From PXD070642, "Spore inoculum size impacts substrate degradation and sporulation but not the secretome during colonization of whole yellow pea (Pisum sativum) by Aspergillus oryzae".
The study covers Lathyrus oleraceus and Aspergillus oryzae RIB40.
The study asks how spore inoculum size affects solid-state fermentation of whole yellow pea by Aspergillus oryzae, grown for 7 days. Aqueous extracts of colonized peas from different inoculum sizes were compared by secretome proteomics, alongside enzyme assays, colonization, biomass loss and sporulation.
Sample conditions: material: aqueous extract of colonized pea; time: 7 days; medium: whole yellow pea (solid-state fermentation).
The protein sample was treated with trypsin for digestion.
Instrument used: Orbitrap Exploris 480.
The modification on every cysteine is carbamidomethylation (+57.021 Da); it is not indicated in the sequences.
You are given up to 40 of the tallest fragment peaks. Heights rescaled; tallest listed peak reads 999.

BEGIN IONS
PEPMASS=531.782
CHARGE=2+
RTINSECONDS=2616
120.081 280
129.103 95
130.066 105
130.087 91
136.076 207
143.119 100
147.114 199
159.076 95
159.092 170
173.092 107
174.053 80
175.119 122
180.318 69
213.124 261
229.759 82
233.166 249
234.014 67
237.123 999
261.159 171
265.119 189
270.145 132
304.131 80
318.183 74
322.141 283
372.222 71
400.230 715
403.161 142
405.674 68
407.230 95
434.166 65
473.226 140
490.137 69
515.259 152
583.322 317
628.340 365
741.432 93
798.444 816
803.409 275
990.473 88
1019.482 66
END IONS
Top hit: TYGILDPQR
Confidence: 99%
Mods: none; Monoisotopic mass: 1061.5506 Da; Explained intensity: 51%; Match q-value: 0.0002; Measured neutral mass: 1061.549 Da
Assignments:
136.076	imm(Y)
175.119	y(1)+
237.123	a(2)+
265.119	b(2)+
304.131	b(3)-H2O+
322.141	b(3)+
400.230	y(3)+
515.259	y(4)+
628.340	y(5)+
741.432	y(6)+
798.444	y(7)+